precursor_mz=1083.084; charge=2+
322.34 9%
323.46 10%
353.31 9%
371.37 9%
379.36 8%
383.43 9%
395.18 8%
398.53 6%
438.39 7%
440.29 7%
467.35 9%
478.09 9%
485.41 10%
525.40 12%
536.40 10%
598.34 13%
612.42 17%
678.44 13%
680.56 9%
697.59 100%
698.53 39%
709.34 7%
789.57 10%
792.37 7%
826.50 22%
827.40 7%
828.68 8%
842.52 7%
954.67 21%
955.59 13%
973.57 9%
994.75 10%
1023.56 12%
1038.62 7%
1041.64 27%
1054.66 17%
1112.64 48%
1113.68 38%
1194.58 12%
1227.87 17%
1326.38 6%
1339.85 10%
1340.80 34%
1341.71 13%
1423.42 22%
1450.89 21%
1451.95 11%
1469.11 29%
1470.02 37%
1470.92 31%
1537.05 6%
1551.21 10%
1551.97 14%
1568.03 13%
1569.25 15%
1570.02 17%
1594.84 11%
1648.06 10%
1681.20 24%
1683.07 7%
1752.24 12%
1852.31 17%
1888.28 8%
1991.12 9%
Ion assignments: 954.67 y7 | 1041.64 y8 +S | 1112.64 y9 +A | 1568.03 y13 | 1681.20 y14 +L | 1752.24 y15 +A | 485.41 b5 | 598.34 b6 +L | 1991.12 b18 | 1023.56 y8-H2O | 467.35 b5-H2O | 680.56 b7-NH3 | 697.59 y5 or b7 | 826.50 y6 or b8 | 1339.85 y11 or b13 | 1450.89 b14-H2O or y12-H2O | 1469.11 b14 or y12 | 955.59 y7+i | 1113.68 y9+i
ID: NSIVALVENLASKEPYYVR
Confidence in the match: 0.99
Modified residues: none; Elemental formula: C98H157N25O30; Theoretical neutral mass: 2164.1528 Da; Bonds covered: 7 of 18; Protein: Unconventional myosin-Ig (MYO1G, Q5ZMC2); Protein positions: 571-589; Organism: Gallus gallus

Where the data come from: The biological source of the sample is Gallus gallus. The protein sample was treated with trypsin for digestion. Run on LTQ Orbitrap Velos. Expect fragment mass errors of up to 0.5 m/z.